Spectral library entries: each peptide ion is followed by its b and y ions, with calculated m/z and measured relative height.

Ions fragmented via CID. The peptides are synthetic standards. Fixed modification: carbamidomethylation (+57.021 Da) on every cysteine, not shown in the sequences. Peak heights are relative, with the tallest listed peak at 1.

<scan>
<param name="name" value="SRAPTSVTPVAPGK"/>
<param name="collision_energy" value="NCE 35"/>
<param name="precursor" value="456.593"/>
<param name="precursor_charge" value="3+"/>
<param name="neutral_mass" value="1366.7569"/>
<mass>284.676 301.187 335.200 350.193 372.224 384.734 400.717 471.293 498.777 513.278 534.296 568.345 600.310 669.393 699.378 800.426</mass>
<abundance>0.32 0.03 0.20 0.16 0.03 0.01 1.00 0.03 0.02 0.02 0.03 0.64 0.03 0.12 0.10 0.13</abundance>
<assignment>"y(6)++" "y(3)" "y(7)++" "b(7)++" "y(4)" "y(8)++" "b(8)++" "y(5)" "b(10)++" "b(5)" "b(11)++" "y(6)" "b(6)" "y(7)" "b(7)" "b(8)"</assignment>
</scan>

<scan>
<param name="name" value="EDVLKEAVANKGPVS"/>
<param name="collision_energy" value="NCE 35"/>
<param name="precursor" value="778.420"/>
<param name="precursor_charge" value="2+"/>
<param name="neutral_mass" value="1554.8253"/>
<mass>245.077 302.171 344.145 359.193 393.206 442.740 457.229 478.258 486.261 487.287 550.309 585.324 599.327 601.330 606.851 627.838 656.385 672.367 676.364 713.899 714.367 725.899 771.436 785.404 842.473 884.472 955.509 971.516 1069.552 1099.611 1197.647 1212.695 1254.669</mass>
<abundance>0.08 0.09 0.27 0.17 0.02 0.01 0.15 0.02 0.01 0.29 0.43 0.09 0.03 0.43 0.20 0.06 0.72 1.00 0.08 0.09 0.37 0.90 0.10 0.19 0.68 0.72 0.37 0.84 0.23 0.35 0.45 0.07 0.21</abundance>
<assignment>"b(2)" "y(3)" "b(3)" "y(4)" "b(7)++" "b(8)++" "b(4)" "b(9)++" "y(10)++" "y(5)" "y(11)++" "b(5)" "b(11)++" "y(6)" "y(12)++" "b(12)++" "y(13)++" "y(7)" "b(13)++" "y(14)++" "b(6)" "b(14)++" "y(8)" "b(7)" "y(9)" "b(8)" "b(9)" "y(10)" "b(10)" "y(11)" "b(11)" "y(12)" "b(12)"</assignment>
</scan>

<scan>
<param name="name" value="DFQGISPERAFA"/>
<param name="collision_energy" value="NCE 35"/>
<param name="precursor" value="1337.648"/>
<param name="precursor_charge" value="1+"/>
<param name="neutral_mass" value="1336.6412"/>
<mass>464.262 690.357 777.389 947.495 1030.495 1075.553 1101.532 1222.621 1248.601</mass>
<abundance>0.05 0.02 0.01 0.03 0.06 0.01 0.02 1.00 0.04</abundance>
<assignment>"y(4)" "y(6)" "y(7)" "y(9)" "b(9)" "y(10)" "b(10)" "y(11)" "b(11)"</assignment>
</scan>

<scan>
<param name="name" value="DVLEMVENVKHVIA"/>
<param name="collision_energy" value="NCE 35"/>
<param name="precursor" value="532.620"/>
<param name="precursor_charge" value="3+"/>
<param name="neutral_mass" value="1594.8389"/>
<mass>215.103 328.187 455.261 457.229 504.795 570.316 634.837 691.379</mass>
<abundance>0.07 0.02 0.01 0.02 0.03 0.05 0.13 1.00</abundance>
<assignment>"b(2)" "b(3)" "y(8)++" "b(4)" "y(9)++" "y(10)++" "y(11)++" "y(12)++"</assignment>
</scan>

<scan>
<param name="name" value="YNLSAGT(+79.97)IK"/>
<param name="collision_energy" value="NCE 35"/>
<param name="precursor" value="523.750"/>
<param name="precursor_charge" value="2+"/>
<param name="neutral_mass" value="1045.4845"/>
<mass>260.197 278.114 385.196 391.198 441.211 442.218 478.230 498.232 549.267 569.269 606.288 656.302 769.386 787.302 883.428 900.386</mass>
<abundance>0.06 0.99 0.03 0.38 0.07 0.06 0.14 0.34 0.07 0.43 0.02 1.00 1.00 0.02 0.10 0.03</abundance>
<assignment>"y(2)" "b(2)" "y(7)++" "b(3)" "y(3)" "y(8)++" "b(4)" "y(4)" "b(5)" "y(5)" "b(6)" "y(6)" "y(7)" "b(7)" "y(8)" "b(8)"</assignment>
</scan>

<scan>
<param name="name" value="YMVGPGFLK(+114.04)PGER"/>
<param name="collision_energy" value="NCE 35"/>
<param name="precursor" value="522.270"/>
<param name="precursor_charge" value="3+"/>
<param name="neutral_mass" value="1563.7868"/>
<mass>175.119 229.622 295.111 350.690 361.183 394.180 407.233 451.201 458.236 480.767 509.277 554.286 557.804 586.315 635.849 700.374 701.369 752.344 813.458 865.428 1107.566</mass>
<abundance>0.01 0.06 0.18 0.07 0.02 0.04 0.06 0.02 0.46 0.01 0.01 0.08 0.13 0.37 1.00 0.05 0.13 0.05 0.06 0.02 0.02</abundance>
<assignment>"y(1)" "y(4)++" "b(2)" "y(5)++" "y(3)" "b(3)" "y(6)++" "b(4)" "y(4)" "y(7)++" "y(8)++" "b(9)++" "y(9)++" "y(10)++" "y(11)++" "y(5)" "y(12)++" "b(7)" "y(6)" "b(8)" "b(9)"</assignment>
</scan>

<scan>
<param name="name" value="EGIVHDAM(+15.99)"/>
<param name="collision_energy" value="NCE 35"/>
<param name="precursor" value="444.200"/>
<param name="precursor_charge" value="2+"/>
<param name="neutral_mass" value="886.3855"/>
<mass>166.053 187.071 237.090 300.155 351.168 352.117 379.679 399.224 489.176 536.283 588.245 651.310 701.329 722.347</mass>
<abundance>1.00 0.04 0.23 0.06 0.08 0.19 0.04 0.04 0.83 0.04 0.38 0.04 0.04 0.19</abundance>
<assignment>"y(1)" "b(2)" "y(2)" "b(3)" "y(6)++" "y(3)" "y(7)++" "b(4)" "y(4)" "b(5)" "y(5)" "b(6)" "y(6)" "b(7)"</assignment>
</scan>

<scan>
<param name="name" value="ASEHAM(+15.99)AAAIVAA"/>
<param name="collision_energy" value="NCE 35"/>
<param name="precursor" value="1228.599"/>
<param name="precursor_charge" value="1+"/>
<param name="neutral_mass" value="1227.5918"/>
<mass>496.215 643.250 714.288 785.325 856.362 941.487 969.446 1068.514 1139.551</mass>
<abundance>0.01 0.03 0.04 0.15 0.34 0.06 0.78 1.00 0.69</abundance>
<assignment>"b(5)" "b(6)" "b(7)" "b(8)" "b(9)" "y(10)" "b(10)" "b(11)" "b(12)"</assignment>
</scan>

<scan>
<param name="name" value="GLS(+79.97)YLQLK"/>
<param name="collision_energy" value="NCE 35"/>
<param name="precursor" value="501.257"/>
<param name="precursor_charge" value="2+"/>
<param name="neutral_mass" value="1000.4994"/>
<mass>147.113 171.113 260.197 338.111 388.255 416.204 472.746 614.259 664.403 742.317 831.401 855.401</mass>
<abundance>0.06 0.26 0.37 0.25 0.39 0.09 0.42 0.10 0.50 0.13 1.00 0.08</abundance>
<assignment>"y(1)" "b(2)" "y(2)" "b(3)" "y(3)" "y(6)++" "y(7)++" "b(5)" "y(5)" "b(6)" "y(6)" "b(7)"</assignment>
</scan>

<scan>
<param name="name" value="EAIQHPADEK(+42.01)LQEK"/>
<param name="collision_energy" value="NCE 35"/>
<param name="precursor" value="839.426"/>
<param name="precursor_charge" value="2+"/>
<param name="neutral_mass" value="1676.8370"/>
<mass>404.214 517.298 550.285 579.289 618.815 676.341 682.844 687.404 701.852 739.386 747.378 766.373 774.904 816.446 862.405 931.473 991.448 1002.510 1099.563 1161.553 1236.622 1274.638 1402.696 1531.739</mass>
<abundance>0.02 0.07 0.02 0.27 0.10 0.01 0.02 0.05 0.01 0.09 0.02 0.03 0.11 0.17 0.08 0.05 0.04 0.06 1.00 0.05 0.16 0.07 0.06 0.03</abundance>
<assignment>"y(3)" "y(4)" "y(9)++" "b(5)" "y(10)++" "b(6)" "y(11)++" "y(5)" "b(12)++" "y(12)++" "b(7)" "b(13)++" "y(13)++" "y(6)" "b(8)" "y(7)" "b(9)" "y(8)" "y(9)" "b(10)" "y(10)" "b(11)" "b(12)" "b(13)"</assignment>
</scan>